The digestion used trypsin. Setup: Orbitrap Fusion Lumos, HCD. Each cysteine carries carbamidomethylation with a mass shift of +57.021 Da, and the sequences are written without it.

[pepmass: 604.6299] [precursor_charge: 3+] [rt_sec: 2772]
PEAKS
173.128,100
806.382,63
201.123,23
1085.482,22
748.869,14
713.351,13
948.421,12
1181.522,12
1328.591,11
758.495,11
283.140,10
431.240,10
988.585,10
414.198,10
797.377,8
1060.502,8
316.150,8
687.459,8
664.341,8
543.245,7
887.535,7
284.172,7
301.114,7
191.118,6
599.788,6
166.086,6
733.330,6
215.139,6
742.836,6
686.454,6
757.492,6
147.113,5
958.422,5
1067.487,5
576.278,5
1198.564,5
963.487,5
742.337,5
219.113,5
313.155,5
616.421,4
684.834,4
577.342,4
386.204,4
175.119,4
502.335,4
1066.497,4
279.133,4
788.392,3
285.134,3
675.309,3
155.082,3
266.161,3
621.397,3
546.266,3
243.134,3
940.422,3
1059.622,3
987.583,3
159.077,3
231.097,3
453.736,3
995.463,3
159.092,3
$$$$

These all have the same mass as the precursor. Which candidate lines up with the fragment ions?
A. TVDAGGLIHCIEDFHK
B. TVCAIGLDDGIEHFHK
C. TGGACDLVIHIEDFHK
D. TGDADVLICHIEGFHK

Answer: A

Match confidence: confident
Fragment ions: y1 at 147.113, y2 at 284.172, y3 at 431.240, y4 at 546.266, y5 at 675.309, y6 at 788.392, y7 at 948.421, y8 at 1085.482, y8^2+ at 543.245, y9 at 1198.564, y9^2+ at 599.788, y11^2+ at 684.834, y12^2+ at 713.351, y13^2+ at 748.869, y14^2+ at 806.382, b2 at 201.123, b3 at 316.150, y2-H2O at 266.161, y14-H2O^2+ at 797.377, a2 at 173.128, IE-CO internal at 215.139, IE internal at 243.134, FH internal at 285.134, DAGG internal at 301.114